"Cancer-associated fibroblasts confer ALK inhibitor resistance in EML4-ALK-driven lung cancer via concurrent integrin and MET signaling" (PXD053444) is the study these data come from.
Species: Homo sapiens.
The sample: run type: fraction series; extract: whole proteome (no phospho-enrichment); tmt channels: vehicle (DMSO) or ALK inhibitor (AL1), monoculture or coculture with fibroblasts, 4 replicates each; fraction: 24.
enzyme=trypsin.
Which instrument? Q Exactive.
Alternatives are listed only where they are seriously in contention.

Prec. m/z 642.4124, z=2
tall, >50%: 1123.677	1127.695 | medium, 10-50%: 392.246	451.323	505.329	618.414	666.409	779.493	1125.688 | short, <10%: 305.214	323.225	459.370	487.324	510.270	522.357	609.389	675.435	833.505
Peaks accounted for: 451.323 [y1], 522.357 [y2], 609.389 [y3], 666.409 [y4], 779.493 [y5], 505.329 [b2], 618.414 [b3], 675.435 [b4], 833.505 [b6], 487.324 [b2-H2O], 305.214 [whole tag]
Peptide: [TMTpro]-ISIGSAK[TMTpro] - 0.85 / [TMTpro]-SIIGSAK[TMTpro] - 0.10
Modified residues: a TMTpro tag on the N-terminus and a TMTpro tag on K7 | Formula: C45[13C]14H104N10[15N]4O16 | Error: -0.3 ppm | Bonds covered: 5 of 6 | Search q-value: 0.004 | Source protein: Uncharacterized protein C2orf42 (C2orf42, Q9NWW7)